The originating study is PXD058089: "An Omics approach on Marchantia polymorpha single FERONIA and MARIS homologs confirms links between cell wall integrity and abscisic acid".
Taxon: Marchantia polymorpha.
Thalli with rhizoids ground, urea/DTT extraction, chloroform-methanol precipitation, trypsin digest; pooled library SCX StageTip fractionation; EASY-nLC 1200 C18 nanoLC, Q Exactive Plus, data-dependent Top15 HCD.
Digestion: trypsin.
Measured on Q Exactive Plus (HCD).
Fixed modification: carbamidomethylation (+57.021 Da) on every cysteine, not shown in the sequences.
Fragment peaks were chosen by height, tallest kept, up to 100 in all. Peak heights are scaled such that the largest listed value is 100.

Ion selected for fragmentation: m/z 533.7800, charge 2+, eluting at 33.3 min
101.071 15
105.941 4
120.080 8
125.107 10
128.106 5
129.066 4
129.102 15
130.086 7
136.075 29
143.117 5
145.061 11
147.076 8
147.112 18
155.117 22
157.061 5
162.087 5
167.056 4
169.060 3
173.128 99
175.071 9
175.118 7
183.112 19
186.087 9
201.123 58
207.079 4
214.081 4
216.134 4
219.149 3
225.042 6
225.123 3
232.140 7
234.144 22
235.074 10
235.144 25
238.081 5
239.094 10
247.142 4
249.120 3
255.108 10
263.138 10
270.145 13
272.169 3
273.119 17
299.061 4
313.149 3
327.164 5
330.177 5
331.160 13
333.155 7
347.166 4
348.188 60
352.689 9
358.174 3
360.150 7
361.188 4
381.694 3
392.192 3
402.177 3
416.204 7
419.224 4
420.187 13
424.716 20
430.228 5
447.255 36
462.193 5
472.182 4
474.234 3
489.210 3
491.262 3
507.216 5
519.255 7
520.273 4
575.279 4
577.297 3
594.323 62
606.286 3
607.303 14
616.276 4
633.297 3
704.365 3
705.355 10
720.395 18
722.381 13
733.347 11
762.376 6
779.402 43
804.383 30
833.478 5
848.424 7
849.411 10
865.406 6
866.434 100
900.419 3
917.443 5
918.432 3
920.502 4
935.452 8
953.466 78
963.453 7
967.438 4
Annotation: 101.071 = imm. Q | 120.080 = imm. F | 129.102 = y1-H2O | 130.086 = y1-NH3 | 145.061 = internal SG | 147.076 = internal SS-CO | 147.112 = y1 | 157.061 = internal SS-H2O | 173.128 = a2 | 175.071 = internal SS | 183.112 = b2-H2O | 186.087 = internal GQ | 201.123 = b2 | 216.134 = y2-H2O | 219.149 = internal FV-CO | 234.144 = y2 | 247.142 = internal FV | 255.108 = internal SGQ-H2O | 270.145 = b3-H2O | 273.119 = internal SGQ | 327.164 = b4-H2O | 330.177 = y3-H2O | 331.160 = y3-NH3 | 333.155 = internal GQF | 348.188 = y3 | 352.689 = y6-H2O++ | 360.150 = internal SSGQ | 361.188 = internal FVN | 381.694 = y7-NH3++ | 420.187 = internal SGQF | 424.716 = y8-H2O++ | 430.228 = y4-NH3 | 447.255 = y4 | 577.297 = y5-NH3 | 594.323 = y5 | 704.365 = y6-H2O | 705.355 = y6-NH3 | 722.381 = y6 | 762.376 = y7-NH3 | 779.402 = y7 | 848.424 = y8-H2O | 849.411 = y8-NH3 | 866.434 = y8 | 935.452 = y9-H2O | 953.466 = y9
First choice: LSSGQFVNSK [0.99]
Share of listed intensity explained: 70% | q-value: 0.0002 | From protein: Bulb-type lectin domain-containing protein (AXG93_2923s1010, A0A176W3V3) | Position in protein: 360-369 | Taxon: Marchantia polymorpha | Precursor neutral mass: 1065.545 Da | Residues whose order the peaks leave open: none
Looks chimeric with: M[+15.9949]SILSTAGSGK, charge 2, m/z 534.27; its peaks: 235.074 = b2 | 419.224 = y5 | 520.273 = y6 | 607.303 = y7 | 920.502 = y10